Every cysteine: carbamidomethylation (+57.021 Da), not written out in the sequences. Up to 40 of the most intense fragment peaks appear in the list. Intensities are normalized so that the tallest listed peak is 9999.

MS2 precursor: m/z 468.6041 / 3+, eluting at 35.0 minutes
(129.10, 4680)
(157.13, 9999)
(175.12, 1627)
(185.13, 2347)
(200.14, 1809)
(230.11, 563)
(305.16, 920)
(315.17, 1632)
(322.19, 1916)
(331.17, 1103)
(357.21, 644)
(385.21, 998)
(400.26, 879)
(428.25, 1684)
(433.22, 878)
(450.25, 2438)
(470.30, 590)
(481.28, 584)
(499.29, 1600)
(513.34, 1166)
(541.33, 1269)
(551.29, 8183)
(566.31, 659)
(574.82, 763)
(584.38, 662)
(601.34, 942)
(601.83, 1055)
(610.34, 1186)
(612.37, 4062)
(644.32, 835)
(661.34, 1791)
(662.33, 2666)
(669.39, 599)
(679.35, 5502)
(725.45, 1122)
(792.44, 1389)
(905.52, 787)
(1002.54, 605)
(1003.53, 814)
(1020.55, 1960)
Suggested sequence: AIAKDLLQTQFR
Estimated probability: 0.99
PTMs: none; Molecular formula: C63H106N18O18; Calculated monoisotopic mass: 1402.7932 Da; Precursor error: -2.0 ppm; Matched intensity: 85%
Annotation:
157.13,a2+
175.12,y1+
185.13,b2+
200.14,int AK
230.11,int QT
305.16,y2-NH3+
315.17,int AKD
322.19,y2+
331.17,y5-H2O++
357.21,int KDL
428.25,int IAKD
433.22,y3-NH3+
450.25,y3+
470.30,int KDLL
481.28,b5-H2O+
499.29,b5+
551.29,y4+
566.31,y9-NH3++
574.82,y9++
601.34,y10-H2O++
601.83,y10-NH3++
610.34,y10++
612.37,b6+
661.34,y5-H2O+
662.33,y5-NH3+
679.35,y5+
725.45,b7+
792.44,y6+
905.52,y7+
1002.54,y8-H2O+
1003.53,y8-NH3+
1020.55,y8+

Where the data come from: Sample details: run type: standard. Peptide fragmentation: HCD. No biological sample was used; the peptides were synthesised.